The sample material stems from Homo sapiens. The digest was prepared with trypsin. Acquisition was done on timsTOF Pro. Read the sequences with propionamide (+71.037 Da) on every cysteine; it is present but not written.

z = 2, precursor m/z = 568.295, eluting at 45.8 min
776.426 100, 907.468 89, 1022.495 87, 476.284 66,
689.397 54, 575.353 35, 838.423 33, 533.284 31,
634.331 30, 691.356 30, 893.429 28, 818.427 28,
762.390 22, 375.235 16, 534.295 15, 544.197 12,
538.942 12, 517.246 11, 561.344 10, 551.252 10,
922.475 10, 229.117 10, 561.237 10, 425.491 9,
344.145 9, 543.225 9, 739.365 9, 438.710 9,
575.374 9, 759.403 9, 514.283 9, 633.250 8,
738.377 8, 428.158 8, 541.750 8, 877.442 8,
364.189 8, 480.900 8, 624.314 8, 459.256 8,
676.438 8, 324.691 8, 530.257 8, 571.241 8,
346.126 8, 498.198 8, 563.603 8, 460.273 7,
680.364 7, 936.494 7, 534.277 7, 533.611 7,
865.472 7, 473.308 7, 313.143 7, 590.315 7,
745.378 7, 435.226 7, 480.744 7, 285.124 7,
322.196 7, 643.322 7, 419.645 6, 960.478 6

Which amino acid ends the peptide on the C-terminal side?
Arginine, R.

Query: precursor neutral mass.
The expression (m/z − 1.00728) × 2 evaluates to 1134.575 Da.

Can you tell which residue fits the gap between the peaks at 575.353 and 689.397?
The separation is 114.044, consistent with asparagine (N) at residue mass 114.043.

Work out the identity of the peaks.
y3 (375.235), y4 (476.284), y5 (575.353), y6 (689.397), y7 (776.426), y8 (907.468), y9 (1022.495), b2 (229.117), b5 (561.237), y4-NH3 (459.256), y7-NH3 (759.403), b5-H2O (543.225)

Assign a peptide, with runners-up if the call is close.
  IDMSNVTLSR: high

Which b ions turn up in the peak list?
b2 and b5.